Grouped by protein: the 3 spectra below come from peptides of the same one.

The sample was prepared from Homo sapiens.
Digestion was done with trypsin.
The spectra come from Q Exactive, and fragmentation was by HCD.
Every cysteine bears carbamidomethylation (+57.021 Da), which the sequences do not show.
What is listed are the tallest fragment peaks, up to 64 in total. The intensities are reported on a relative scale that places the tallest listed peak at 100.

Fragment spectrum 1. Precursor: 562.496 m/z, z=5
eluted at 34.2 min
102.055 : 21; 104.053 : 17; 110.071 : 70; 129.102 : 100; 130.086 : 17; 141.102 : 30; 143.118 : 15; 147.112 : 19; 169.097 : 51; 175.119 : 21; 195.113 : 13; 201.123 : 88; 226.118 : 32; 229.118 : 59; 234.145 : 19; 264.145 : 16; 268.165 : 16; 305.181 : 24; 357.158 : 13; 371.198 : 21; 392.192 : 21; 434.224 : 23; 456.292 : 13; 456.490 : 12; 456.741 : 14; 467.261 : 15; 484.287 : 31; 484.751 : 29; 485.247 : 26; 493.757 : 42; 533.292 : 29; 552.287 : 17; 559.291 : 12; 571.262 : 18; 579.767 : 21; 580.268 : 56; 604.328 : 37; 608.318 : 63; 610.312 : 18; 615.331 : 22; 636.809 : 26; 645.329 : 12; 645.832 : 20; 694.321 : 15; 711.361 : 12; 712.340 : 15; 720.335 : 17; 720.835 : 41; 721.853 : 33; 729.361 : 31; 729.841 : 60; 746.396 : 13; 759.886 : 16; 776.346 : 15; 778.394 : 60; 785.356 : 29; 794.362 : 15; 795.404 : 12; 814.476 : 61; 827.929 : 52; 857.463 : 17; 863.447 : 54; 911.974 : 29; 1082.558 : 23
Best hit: KGQGIMNKEPAVIGRPDFEHAVEASK (secure)
Fragment matches: imm. E 102.055, imm. M 104.053, imm. H 110.071, y1-H2O 129.102, y1-NH3 130.086, y1 147.112, b2-NH3 169.097, VE-CO internal 201.123, VE internal 229.118, y2 234.145, PAV internal 268.165, y3 305.181, y4 434.224, a5 456.292, b5-NH3 467.261, b5 484.287, b9-H2O^2 484.751, b9-NH3^2 485.247, b9^2 493.757, y5 533.292, y15^3 552.287, y6 604.328, y17^3 608.318, b6 615.331, b7-H2O 711.361, b7-NH3 712.340, y13^2 721.853, y14^2 778.394, y15^2 827.929, b8 857.463, y16^2 863.447, y17^2 911.974

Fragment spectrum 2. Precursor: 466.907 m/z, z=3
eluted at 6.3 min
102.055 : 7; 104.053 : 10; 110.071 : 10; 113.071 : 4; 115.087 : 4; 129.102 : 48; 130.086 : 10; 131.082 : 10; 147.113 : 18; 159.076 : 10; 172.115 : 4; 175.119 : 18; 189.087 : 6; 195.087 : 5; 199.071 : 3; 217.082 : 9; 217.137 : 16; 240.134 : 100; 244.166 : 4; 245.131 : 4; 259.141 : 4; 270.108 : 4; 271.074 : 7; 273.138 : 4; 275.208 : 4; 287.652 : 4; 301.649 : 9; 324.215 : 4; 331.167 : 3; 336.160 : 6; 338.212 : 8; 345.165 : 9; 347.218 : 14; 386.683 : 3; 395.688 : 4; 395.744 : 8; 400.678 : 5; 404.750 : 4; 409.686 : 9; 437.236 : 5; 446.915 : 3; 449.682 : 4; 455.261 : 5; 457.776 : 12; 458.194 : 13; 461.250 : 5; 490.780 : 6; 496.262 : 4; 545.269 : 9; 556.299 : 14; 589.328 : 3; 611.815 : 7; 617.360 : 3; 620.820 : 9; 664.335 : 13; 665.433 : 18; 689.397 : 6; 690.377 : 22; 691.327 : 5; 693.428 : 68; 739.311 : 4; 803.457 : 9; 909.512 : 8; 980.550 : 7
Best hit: ASEMASQKQYKK (secure)
Fragment matches: imm. E 102.055, imm. M 104.053, y1-H2O 129.102, y1-NH3 130.086, a2 131.082, y1 147.113, b2 159.076, b3-H2O 270.108, y2 275.208, y7^2 455.261, y8^2 490.780, y9^2 556.299, y10-H2O^2 611.815, y10^2 620.820, y11^2 664.335, y7 909.512, y8 980.550

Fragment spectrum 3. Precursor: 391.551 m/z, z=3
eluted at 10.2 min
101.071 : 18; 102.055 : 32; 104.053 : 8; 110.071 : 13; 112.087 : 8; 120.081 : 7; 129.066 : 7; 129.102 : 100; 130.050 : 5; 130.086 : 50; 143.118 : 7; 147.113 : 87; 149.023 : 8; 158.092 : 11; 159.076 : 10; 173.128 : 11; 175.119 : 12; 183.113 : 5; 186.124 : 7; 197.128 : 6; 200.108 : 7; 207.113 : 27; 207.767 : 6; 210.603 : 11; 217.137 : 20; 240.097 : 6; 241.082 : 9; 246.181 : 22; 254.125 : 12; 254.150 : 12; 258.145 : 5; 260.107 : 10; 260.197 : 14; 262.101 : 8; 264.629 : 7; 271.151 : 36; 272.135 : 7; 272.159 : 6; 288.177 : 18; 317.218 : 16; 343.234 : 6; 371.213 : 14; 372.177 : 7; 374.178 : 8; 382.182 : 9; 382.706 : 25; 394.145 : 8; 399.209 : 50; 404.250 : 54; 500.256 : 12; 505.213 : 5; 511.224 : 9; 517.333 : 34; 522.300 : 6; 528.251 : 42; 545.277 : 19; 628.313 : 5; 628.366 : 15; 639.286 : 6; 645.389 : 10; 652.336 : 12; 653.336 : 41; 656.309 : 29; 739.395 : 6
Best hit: RNQEQLSAVK (secure)
Fragment matches: imm. Q 101.071, imm. E 102.055, imm. R-NH3 112.087, y1-H2O 129.102, y1-NH3 130.086, y1 147.113, SA internal 159.076, b3^2 200.108, y2 246.181, b2-NH3 254.125, LSA-H2O internal 254.150, SAV internal 258.145, b4^2 264.629, b2 271.151, LSA internal 272.159, y3 317.218, a3 371.213, b3-NH3 382.182, b3 399.209, y4 404.250, y9-NH3^2 500.256, b4-NH3 511.224, y5 517.333, b4 528.251, a5 628.313, y6-NH3 628.366, b5-NH3 639.286, y6 645.389, b5 656.309

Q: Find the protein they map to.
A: Nebulette (NEBL, O76041).

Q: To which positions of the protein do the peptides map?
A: KGQGIMNKEPAVIGRPDFEHAVEASK (199-224), ASEMASQKQYKK (514-525), RNQEQLSAVK (678-687).

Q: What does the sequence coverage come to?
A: 48 of its 1014 residues (5%).